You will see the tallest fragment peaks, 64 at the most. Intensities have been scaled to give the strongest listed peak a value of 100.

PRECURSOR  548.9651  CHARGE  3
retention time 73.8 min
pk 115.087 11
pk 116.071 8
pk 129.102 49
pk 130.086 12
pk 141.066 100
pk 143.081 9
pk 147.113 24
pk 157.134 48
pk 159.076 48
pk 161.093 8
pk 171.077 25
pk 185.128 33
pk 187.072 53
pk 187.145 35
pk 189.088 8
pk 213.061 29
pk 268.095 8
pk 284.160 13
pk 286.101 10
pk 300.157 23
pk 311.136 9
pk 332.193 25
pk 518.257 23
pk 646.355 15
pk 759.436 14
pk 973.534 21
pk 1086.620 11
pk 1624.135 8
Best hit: ADSTLALDVLKADGQK (0.99)
Elemental formula: C70H121N19O26
Backbone bonds with an ion: 8 of 15
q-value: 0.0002
Residues whose order the peaks leave open: A1-D2, S3-A6, D8-V9, A12-D13, G14-Q15
Ion assignments: {"187.072": "b2", "129.102": "y1-H2O", "159.076": "a2", "332.193": "y3", "147.113": "y1", "518.257": "y5", "300.157": "ALD internal", "973.534": "y9", "646.355": "y6", "759.436": "y7", "130.086": "y1-NH3", "1086.620": "y10"}

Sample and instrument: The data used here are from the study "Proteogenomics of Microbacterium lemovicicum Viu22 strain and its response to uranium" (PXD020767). organism=Microbacterium sp. LEw-1055. Experimental condition: strain: Viu22. Digestion enzyme: trypsin. Recorded on Q Exactive HF.